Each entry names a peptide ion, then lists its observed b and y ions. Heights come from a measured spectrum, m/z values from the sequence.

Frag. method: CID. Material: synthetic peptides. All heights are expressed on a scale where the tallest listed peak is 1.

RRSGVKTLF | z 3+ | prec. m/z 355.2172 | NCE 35
157.108[0.008] = b2++
166.086[0.277] = y1+
200.624[0.008] = b3++
229.135[0.005] = b4++
279.170[0.041] = y2+
304.194[0.001] = y5++
313.210[0.005] = b2+
342.717[0.166] = b6++
376.221[0.015] = y7++
380.218[0.002] = y3+
393.241[0.033] = b7++
400.242[0.001] = b3+
449.783[1.000] = b8++
454.272[0.001] = y8++
508.313[0.003] = y4+
556.331[0.005] = b5+
607.381[0.001] = y5+
664.403[0.003] = y6+
684.426[0.001] = b6+
751.435[0.002] = y7+
785.474[0.001] = b7+

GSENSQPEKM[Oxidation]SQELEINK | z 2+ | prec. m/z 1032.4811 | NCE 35
374.240[0.105] = y3+
388.146[0.017] = b4+
475.178[0.044] = b5+
479.217[0.007] = b9++
503.282[0.163] = y4+
554.271[0.001] = y9++
596.251[0.016] = b11++
603.237[0.079] = b6+
616.366[0.157] = y5+
618.319[0.012] = y10++
660.280[0.007] = b12++
700.290[0.033] = b7+
724.802[0.037] = b13++
731.366[0.095] = y12++
745.409[0.102] = y6+
781.344[0.055] = b14++
795.396[0.030] = y13++
829.332[0.084] = b8+
845.865[0.096] = b15++
873.468[0.048] = y7+
895.933[0.304] = y15++
902.407[0.069] = b16++
957.427[0.104] = b9+
959.428[0.233] = b17++
960.454[0.330] = y16++
960.500[0.330] = y8+
1003.970[0.038] = y17++
1104.463[0.065] = b10+
1107.535[0.167] = y9+
1191.495[0.046] = b11+
1235.630[0.175] = y10+
1319.553[0.111] = b12+
1364.673[0.021] = y11+
1448.596[0.162] = b13+
1461.725[1.000] = y12+
1561.680[0.150] = b14+
1589.784[0.019] = y13+
1676.816[0.013] = y14+
1690.722[0.223] = b15+
1790.859[0.001] = y15+
1803.807[0.241] = b16+
1917.849[0.008] = b17+
1919.901[0.004] = y16+

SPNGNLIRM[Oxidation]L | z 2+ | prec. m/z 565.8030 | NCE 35
185.092[0.044] = b2+
279.137[0.070] = y2+
299.135[0.005] = b3+
356.156[0.047] = b4+
388.228[0.049] = y6++
426.738[0.029] = b8++
435.238[0.533] = y3+
470.199[0.119] = b5+
473.761[0.105] = y8++
500.256[0.882] = b9++
522.287[0.321] = y9++
548.323[1.000] = y4+
583.283[0.092] = b6+
661.407[0.176] = y5+
696.367[0.103] = b7+
775.449[0.077] = y6+
832.471[0.191] = y7+
852.469[0.076] = b8+
946.514[0.115] = y8+
999.504[0.118] = b9+
1043.567[0.013] = y9+

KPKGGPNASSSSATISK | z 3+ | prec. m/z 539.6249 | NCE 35
174.118[0.001] = y3++
177.629[0.001] = b3++
226.155[0.124] = b2+
234.145[0.112] = y2+
283.176[0.029] = b6++
303.676[0.020] = y6++
340.198[0.043] = b7++
347.193[0.077] = y7++
347.229[0.077] = y3+
354.250[0.032] = b3+
375.716[0.243] = b8++
390.709[0.030] = y8++
411.271[0.131] = b4+
419.233[0.377] = b9++
434.225[0.057] = y9++
448.277[0.163] = y4+
462.749[0.275] = b10++
468.293[0.030] = b5+
469.743[0.024] = y10++
506.265[0.225] = b11++
519.314[0.256] = y5+
549.781[0.052] = b12++
565.346[0.035] = b6+
575.291[0.025] = y12++
585.299[0.074] = b13++
603.802[0.007] = y13++
606.346[0.646] = y6+
632.312[0.029] = y14++
635.823[0.139] = b14++
679.389[0.114] = b7+
692.365[0.233] = b15++
693.378[0.938] = y7+
696.360[0.242] = y15++
735.881[0.341] = b16++
744.886[0.950] = y16++
750.426[0.164] = b8+
780.410[1.000] = y8+
837.458[0.090] = b9+
867.442[0.525] = y9+
924.490[0.022] = b10+
938.479[0.073] = y10+
1011.522[0.004] = b11+
1052.522[0.014] = y11+
1098.554[0.002] = b12+
1149.575[0.002] = y12+
1169.591[0.001] = b13+
1206.596[0.001] = y13+
1263.618[0.009] = y14+
1270.639[0.001] = b14+

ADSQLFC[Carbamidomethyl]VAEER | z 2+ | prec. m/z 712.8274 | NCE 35
274.103[0.015] = b3+
304.162[0.109] = y2+
382.174[0.007] = y6++
402.162[0.033] = b4+
433.204[0.279] = y3+
455.708[0.002] = y7++
504.241[0.357] = y4+
512.250[0.010] = y8++
515.246[0.265] = b5+
576.279[0.046] = y9++
603.310[0.158] = y5+
619.795[0.181] = y10++
662.314[0.247] = b6+
677.309[0.009] = y11++
763.340[0.664] = y6+
822.345[0.067] = b7+
910.409[1.000] = y7+
921.413[0.186] = b8+
992.451[0.208] = b9+
1023.493[0.340] = y8+
1121.493[0.095] = b10+
1151.551[0.016] = y9+
1238.583[0.009] = y10+
1250.536[0.051] = b11+
1353.610[0.001] = y11+

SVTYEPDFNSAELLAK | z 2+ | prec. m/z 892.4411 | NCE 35
288.155[0.011] = b3+
331.234[0.012] = y3+
423.240[0.004] = y8++
444.318[0.014] = y4+
451.219[0.012] = b4+
496.774[0.001] = y9++
554.288[0.003] = y10++
573.361[0.011] = y5+
580.261[0.117] = b5+
602.814[0.044] = y11++
644.398[0.010] = y6+
667.335[0.035] = y12++
677.314[0.004] = b6+
731.430[0.023] = y7+
748.867[0.019] = y13++
792.341[0.006] = b7+
845.473[0.048] = y8+
848.925[0.003] = y15++
939.409[0.016] = b8+
992.541[0.023] = y9+
1053.452[0.008] = b9+
1107.568[0.017] = y10+
1140.484[0.004] = b10+
1204.621[1.000] = y11+
1211.521[0.005] = b11+
1333.663[0.122] = y12+
1340.564[0.010] = b12+
1453.648[0.010] = b13+
1496.727[0.027] = y13+
1566.732[0.015] = b14+
1597.774[0.008] = y14+
1637.769[0.008] = b15+
1696.843[0.001] = y15+

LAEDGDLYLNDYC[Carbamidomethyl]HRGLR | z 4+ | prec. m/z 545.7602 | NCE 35
167.780[0.001] = y4+++
173.116[0.006] = y3++
175.119[0.004] = y1+
185.128[0.060] = b2+
251.166[0.005] = y4++
266.810[0.001] = y6+++
288.203[0.009] = y2+
314.171[0.016] = b3+
319.696[0.005] = y5++
321.164[0.009] = y7+++
345.224[0.003] = y3+
359.507[0.005] = y8+++
397.521[0.023] = y9+++
429.198[0.033] = b4+
435.216[0.089] = y10+++
481.243[0.060] = y7++
486.219[0.014] = b5+
489.570[0.095] = y11+++
501.326[0.013] = y4+
527.265[0.124] = y12+++
538.756[0.084] = y8++
584.614[0.085] = y14+++
595.778[0.441] = y9++
601.246[0.068] = b6+
612.605[0.006] = b15+++
622.957[0.170] = y15+++
631.613[0.019] = b16+++
638.385[0.007] = y5+
652.320[0.382] = y10++
665.971[1.000] = y16+++
669.307[0.009] = b17+++
714.330[0.095] = b7+
733.852[0.240] = y11++
790.394[0.048] = y12++
798.415[0.001] = y6+
847.907[0.016] = y13++
876.418[0.055] = y14++
877.394[0.101] = b8+
918.404[0.002] = b15++
933.931[0.078] = y15++
946.915[0.001] = b16++
961.478[0.003] = y7+
990.478[0.009] = b9+
1003.457[0.001] = b17++
1219.548[0.002] = b11+

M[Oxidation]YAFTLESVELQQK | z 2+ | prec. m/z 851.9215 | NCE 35
275.171[0.059] = y2+
311.106[0.258] = b2+
382.143[0.454] = b3+
403.230[0.157] = y3+
416.232[0.005] = y7++
516.314[0.384] = y4+
529.212[0.188] = b4+
537.295[0.007] = y9++
630.259[0.134] = b5+
645.357[0.661] = y5+
661.354[0.053] = y11++
696.872[0.016] = y12++
743.343[0.297] = b6+
744.425[0.366] = y6+
831.457[0.805] = y7+
872.386[0.194] = b7+
959.418[0.112] = b8+
960.500[1.000] = y8+
1058.486[0.152] = b9+
1073.584[0.543] = y9+
1174.631[0.827] = y10+
1187.529[0.270] = b10+
1300.613[0.206] = b11+
1321.700[0.695] = y11+
1392.737[0.298] = y12+
1428.672[0.127] = b12+
1555.800[0.015] = y13+
1556.730[0.091] = b13+

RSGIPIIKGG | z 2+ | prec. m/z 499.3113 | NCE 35
244.140[0.015] = b2+
244.166[0.015] = y5++
256.153[0.021] = b5++
261.156[0.171] = y3+
301.162[0.004] = b3+
312.695[0.005] = b6++
349.234[0.003] = y7++
369.237[0.028] = b7++
374.240[0.061] = y4+
377.745[0.002] = y8++
414.246[0.149] = b4+
433.285[0.019] = b8++
461.795[0.226] = b9++
487.324[0.014] = y5+
511.299[0.005] = b5+
584.377[0.064] = y6+
624.383[0.423] = b6+
697.461[0.001] = y7+
737.467[1.000] = b7+
754.482[0.032] = y8+
841.514[0.007] = y9+
865.562[0.023] = b8+

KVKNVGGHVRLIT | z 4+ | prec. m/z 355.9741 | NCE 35
114.589[0.002] = b2++
157.441[0.032] = b4+++
178.636[0.012] = b3++
190.464[0.008] = b5+++
209.471[0.039] = b6+++
228.171[0.371] = b2+
228.478[0.371] = b7+++
235.658[0.012] = b4++
246.826[0.012] = y6+++
251.671[0.008] = y4++
274.164[0.021] = b8+++
284.840[0.037] = y8+++
301.205[0.103] = y5++
307.187[0.051] = b9+++
313.703[0.025] = b6++
317.863[0.178] = y9+++
342.214[0.059] = b7++
356.266[0.171] = b3+
369.735[0.170] = y6++
396.916[0.737] = b11+++
410.743[0.443] = b8++
460.277[0.146] = b9++
470.309[0.054] = b4+
476.290[1.000] = y9++
502.335[0.633] = y4+
533.312[0.378] = y10++
538.328[0.309] = b10++
569.377[0.035] = b5+
594.870[0.953] = b11++
597.359[0.187] = y11++
601.403[0.530] = y5+
626.398[0.010] = b6+
651.412[0.006] = b12++
683.420[0.010] = b7+
738.462[0.007] = y6+
795.484[0.004] = y7+
820.479[0.001] = b8+
852.505[0.011] = y8+
1065.616[0.001] = y10+

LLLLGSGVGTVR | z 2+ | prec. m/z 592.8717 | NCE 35
175.119[0.011] = y1+
227.175[0.238] = b2+
274.187[0.033] = y2+
338.193[0.001] = y7++
340.259[0.382] = b3+
366.704[0.001] = y8++
375.235[0.074] = y3+
423.246[0.014] = y9++
432.257[0.277] = y4+
453.344[0.202] = b4+
479.788[0.375] = y10++
510.365[0.091] = b5+
531.325[0.080] = y5+
536.330[0.037] = y11++
588.346[0.062] = y6+
597.397[0.009] = b6+
654.419[0.036] = b7+
675.378[0.219] = y7+
732.400[1.000] = y8+
753.487[0.145] = b8+
810.508[0.043] = b9+
845.484[0.406] = y9+
911.556[0.022] = b10+
958.568[0.260] = y10+
1010.624[0.017] = b11+
1071.652[0.004] = y11+

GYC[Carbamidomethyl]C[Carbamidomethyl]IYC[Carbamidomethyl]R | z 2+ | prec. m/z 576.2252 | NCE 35
175.119[0.030] = y1+
221.092[0.038] = b2+
306.152[0.001] = y4++
335.150[0.197] = y2+
381.123[0.166] = b3+
386.167[0.003] = y5++
466.183[1.000] = y6++
498.213[0.489] = y3+
541.153[0.047] = b4+
547.714[0.038] = y7++
611.297[0.128] = y4+
654.237[0.203] = b5+
771.328[0.461] = y5+
817.301[0.152] = b6+
931.358[0.211] = y6+
977.331[0.135] = b7+

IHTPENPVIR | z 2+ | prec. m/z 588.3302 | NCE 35
175.119[0.018] = y1+
251.150[0.608] = b2+
288.203[0.007] = y2+
299.687[0.001] = y5++
352.198[0.436] = b3+
364.208[0.005] = y6++
387.271[0.006] = y3+
395.198[0.005] = b7++
449.251[0.005] = b4+
463.259[0.041] = y8++
484.324[0.040] = y4+
501.274[0.009] = b9++
531.788[0.164] = y9++
598.367[0.049] = y5+
692.336[0.014] = b6+
727.410[0.025] = y6+
789.389[0.001] = b7+
824.462[1.000] = y7+
888.457[0.006] = b8+
925.510[0.731] = y8+
1001.541[0.031] = b9+
1062.569[0.002] = y9+

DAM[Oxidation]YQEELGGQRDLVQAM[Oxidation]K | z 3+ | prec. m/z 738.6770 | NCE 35
247.126[0.009] = y4++
294.148[0.034] = y2+
334.107[0.249] = b3+
353.202[0.026] = y6++
365.185[0.047] = y3+
488.766[0.062] = y8++
493.244[0.095] = y4+
497.170[0.121] = b4+
552.795[0.028] = y9++
581.306[0.230] = y10++
592.312[0.145] = y5+
609.817[0.759] = y11++
625.229[0.204] = b5+
666.359[0.427] = y12++
697.804[0.182] = b12++
705.396[0.163] = y6+
730.880[0.817] = y13++
754.271[0.065] = b6+
755.317[0.047] = b13++
795.401[1.000] = y14++
811.859[0.116] = b14++
820.423[0.068] = y7+
861.394[0.085] = b15++
883.314[0.082] = b7+
925.423[0.092] = b16++
960.941[0.039] = b17++
976.524[0.008] = y8+
996.398[0.169] = b8+
1034.459[0.090] = b18++
1049.998[0.018] = y18++
1053.419[0.056] = b9+
1104.583[0.012] = y9+
1161.604[0.005] = y10+
1218.626[0.025] = y11+
1238.499[0.037] = b11+
1331.710[0.023] = y12+
1460.753[0.001] = y13+
1849.839[0.005] = b16+